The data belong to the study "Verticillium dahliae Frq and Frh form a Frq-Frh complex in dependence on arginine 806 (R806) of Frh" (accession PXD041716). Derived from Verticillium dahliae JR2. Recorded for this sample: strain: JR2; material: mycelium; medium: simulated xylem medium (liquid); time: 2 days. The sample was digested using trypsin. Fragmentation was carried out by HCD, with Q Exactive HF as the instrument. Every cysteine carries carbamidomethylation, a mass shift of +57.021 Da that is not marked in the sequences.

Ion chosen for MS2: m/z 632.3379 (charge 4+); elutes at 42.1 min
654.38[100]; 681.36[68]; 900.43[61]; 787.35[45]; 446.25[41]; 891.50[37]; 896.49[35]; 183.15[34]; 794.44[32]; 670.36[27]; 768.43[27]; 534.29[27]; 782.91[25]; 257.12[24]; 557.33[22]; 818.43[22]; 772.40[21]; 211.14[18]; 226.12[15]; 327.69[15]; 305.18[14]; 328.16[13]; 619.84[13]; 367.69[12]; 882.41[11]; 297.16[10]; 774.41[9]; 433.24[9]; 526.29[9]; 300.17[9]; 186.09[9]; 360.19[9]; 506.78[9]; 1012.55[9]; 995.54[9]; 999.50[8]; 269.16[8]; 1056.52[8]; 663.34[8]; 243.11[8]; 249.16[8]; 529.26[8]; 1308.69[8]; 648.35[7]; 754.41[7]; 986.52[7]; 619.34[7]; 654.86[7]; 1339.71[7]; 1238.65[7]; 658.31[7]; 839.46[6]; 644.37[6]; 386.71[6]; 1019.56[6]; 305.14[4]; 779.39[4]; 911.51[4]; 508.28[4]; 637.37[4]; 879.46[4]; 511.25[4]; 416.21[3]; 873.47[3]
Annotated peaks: 183.15 [int. PI-CO]; 186.09 [int. AN]; 211.14 [int. PI]; 226.12 [int. PAG]; 257.12 [b3]; 297.16 [int. PAGA]; 300.17 [a4]; 305.18 [y3]; 328.16 [b4]; 416.21 [y4-NH3]; 433.24 [y4]; 446.25 [y8++]; 534.29 [y5]; 619.84 [b12++]; 637.37 [b7]; 663.34 [y6-H2O]; 670.36 [b13++]; 681.36 [y6]; 754.41 [b15++]; 782.91 [b16++]; 794.44 [y7]; 818.43 [b17++]; 891.50 [y8]; 986.52 [y19-NH3++]; 1019.56 [y10]; 1238.65 [b12]; 1339.71 [b13]
Possible sequences:
- AANAPIVHVVHETPAGAPLFTQGTK, 90%
Modified residues: none
Molecular formula: C114H180N32O33
Monoisotopic mass: 2525.3391 Da
Error: -6.5 ppm
Matched intensity: 48%
Backbone bonds with an ion: 13 of 24
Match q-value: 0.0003
Organism: Verticillium dahliae
Neutral mass: 2525.322 Da
Order not fixed by the main ion series: A1-N3, P5-V7, H8-E12, P14-A15, G23-K25